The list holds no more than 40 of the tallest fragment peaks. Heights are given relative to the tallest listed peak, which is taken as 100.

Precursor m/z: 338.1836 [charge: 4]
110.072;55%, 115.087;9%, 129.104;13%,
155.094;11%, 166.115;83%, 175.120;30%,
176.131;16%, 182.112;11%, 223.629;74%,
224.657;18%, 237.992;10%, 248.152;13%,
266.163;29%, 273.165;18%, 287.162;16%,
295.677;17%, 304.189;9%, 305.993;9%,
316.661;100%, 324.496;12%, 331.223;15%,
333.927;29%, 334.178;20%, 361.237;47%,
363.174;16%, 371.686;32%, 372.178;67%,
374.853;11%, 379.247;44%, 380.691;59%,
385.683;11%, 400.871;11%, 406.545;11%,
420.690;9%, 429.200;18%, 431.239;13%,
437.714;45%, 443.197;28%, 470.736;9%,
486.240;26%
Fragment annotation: 316.661 is y5(2+), 166.115 is y2(2+), 223.629 is y3(2+), 372.178 is y6-NH3(2+), 380.691 is y6(2+), 110.072 is imm H, 361.237 is b3-H2O, 437.714 is y7(2+), 379.247 is b3, 371.686 is y6-H2O(2+), 175.120 is y1, 333.927 is prec-NH3(4+), 266.163 is b2, 486.240 is y8(2+), 334.178 is prec-NH3(4+) M+1, 429.200 is y7-NH3(2+), 295.677 is b5(2+), 287.162 is b5-NH3(2+), 331.223 is y2, 248.152 is b2-H2O, 324.496 is y8(3+)
Candidate: HKLPNQGEDRR (confidence 0.99)
Calculated monoisotopic mass: 1348.6960 Da; Intensity explained: 77%; Observed mass: 1348.705 Da

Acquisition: Material from Homo sapiens was analysed. Enzyme: trypsin. The spectra were recorded with HCD fragmentation.